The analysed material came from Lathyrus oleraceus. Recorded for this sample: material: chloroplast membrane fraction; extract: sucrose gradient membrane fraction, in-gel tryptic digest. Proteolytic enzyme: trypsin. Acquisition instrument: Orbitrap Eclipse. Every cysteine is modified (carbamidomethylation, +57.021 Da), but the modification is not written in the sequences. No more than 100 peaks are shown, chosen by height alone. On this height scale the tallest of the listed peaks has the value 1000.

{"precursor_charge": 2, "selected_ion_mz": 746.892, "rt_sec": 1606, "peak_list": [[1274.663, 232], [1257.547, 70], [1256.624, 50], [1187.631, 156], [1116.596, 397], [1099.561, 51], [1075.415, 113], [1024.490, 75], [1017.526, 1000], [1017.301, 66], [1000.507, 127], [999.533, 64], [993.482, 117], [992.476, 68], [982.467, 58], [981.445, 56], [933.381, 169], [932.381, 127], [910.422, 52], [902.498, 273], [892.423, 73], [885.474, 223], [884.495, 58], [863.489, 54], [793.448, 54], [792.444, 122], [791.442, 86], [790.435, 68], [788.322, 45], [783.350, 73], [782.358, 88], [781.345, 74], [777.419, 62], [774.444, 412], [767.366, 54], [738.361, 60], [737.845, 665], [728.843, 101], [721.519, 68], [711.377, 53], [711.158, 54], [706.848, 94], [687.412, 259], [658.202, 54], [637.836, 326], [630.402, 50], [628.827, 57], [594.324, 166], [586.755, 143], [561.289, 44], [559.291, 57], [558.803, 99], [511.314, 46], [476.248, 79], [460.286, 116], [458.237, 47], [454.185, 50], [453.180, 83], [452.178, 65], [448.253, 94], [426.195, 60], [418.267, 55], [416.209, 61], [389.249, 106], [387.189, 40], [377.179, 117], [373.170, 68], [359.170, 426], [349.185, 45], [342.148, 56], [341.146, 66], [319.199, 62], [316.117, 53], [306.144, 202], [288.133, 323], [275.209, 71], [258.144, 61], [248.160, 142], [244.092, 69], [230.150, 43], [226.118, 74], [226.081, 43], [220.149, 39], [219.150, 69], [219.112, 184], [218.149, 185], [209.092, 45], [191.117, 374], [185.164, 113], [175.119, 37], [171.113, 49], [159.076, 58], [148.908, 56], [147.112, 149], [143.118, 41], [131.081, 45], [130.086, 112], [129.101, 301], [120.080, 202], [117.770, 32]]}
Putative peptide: AFSAVDQSGGLANKK 99%
Mods: none; Elemental formula: C64H105N19O22; Monoisotopic mass: 1491.7682 Da; Bonds covered: 12 of 14; Source protein: Rhodanese domain-containing protein (KIW84_052980, A0A9D4WRC5); Species: Pisum sativum; Neutral mass: 1491.769 Da; Residues whose order the peaks leave open: G9-L11
Ion assignments: immonium F (120.080) | y(1)-H2O (129.101) | y(1)-NH3 (130.086) | int. SA-CO (131.081) | int. AV-CO (143.118) | y(1) (147.112) | int. SA (159.076) | int. AV (171.113) | a(2) (191.117) | b(2) (219.112) | int. DQ (244.092) | int. SAV (258.144) | y(2) (275.209) | b(3)-H2O (288.133) | b(3) (306.144) | a(4) (349.185) | b(4)-H2O (359.170) | int. SAVD (373.170) | b(4) (377.179) | y(3) (389.249) | a(5) (448.253) | b(5)-H2O (458.237) | y(4) (460.286) | b(5) (476.248) | y(11)^2+ (558.803) | y(12)^2+ (594.324) | y(13)-H2O^2+ (628.827) | y(13)^2+ (637.836) | y(7) (687.412) | y(14)^2+ (711.377) | y(8) (774.444) | y(9)-H2O (884.495) | y(9)-NH3 (885.474) | y(9) (902.498) | y(10)-NH3 (1000.507) | y(10) (1017.526) | y(11)-NH3 (1099.561) | y(11) (1116.596) | y(12) (1187.631) | y(13) (1274.663)